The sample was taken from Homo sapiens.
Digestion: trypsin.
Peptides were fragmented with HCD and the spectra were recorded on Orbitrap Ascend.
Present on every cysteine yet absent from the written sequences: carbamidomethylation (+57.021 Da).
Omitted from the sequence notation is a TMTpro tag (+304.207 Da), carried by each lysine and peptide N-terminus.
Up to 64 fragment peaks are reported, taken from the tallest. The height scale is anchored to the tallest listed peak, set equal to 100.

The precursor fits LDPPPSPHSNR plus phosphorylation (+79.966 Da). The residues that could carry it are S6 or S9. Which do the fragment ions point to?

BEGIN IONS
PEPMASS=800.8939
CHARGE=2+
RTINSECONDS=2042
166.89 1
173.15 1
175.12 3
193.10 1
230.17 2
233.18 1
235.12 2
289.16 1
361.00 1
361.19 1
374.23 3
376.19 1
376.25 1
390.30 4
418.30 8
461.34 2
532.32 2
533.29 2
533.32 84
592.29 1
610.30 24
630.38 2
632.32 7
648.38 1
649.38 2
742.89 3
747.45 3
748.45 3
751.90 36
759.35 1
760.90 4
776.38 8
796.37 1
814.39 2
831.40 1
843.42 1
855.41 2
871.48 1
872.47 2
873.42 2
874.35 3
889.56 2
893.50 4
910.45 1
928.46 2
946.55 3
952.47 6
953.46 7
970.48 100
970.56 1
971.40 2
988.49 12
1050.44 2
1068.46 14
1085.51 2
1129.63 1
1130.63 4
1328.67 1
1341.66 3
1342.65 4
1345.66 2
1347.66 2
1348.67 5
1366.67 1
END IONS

With the modification on S6 there is a fit to y3 at 376.19 and y5 at 610.30; with it on S9 there is not. The peptide is LDPPPS[Phospho]PHSNR, with the modification on S6.

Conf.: 99%
Annotated peaks: 970.48 (y9-98), 533.32 (b2), 751.90 (p-98^2), 610.30 (y5), 1068.46 (y9), 776.38 (y7-98), 418.30 (b1), 390.30 (a1), 893.50 (b6-98), 175.12 (y1), 874.35 (y7), 1085.51 (y10-98), 1050.44 (y9-18), 630.38 (b3), 873.42 (y8-98), 235.12 (PH internal), 971.40 (y8), 376.19 (y3), 592.29 (y5-18), 289.16 (y2)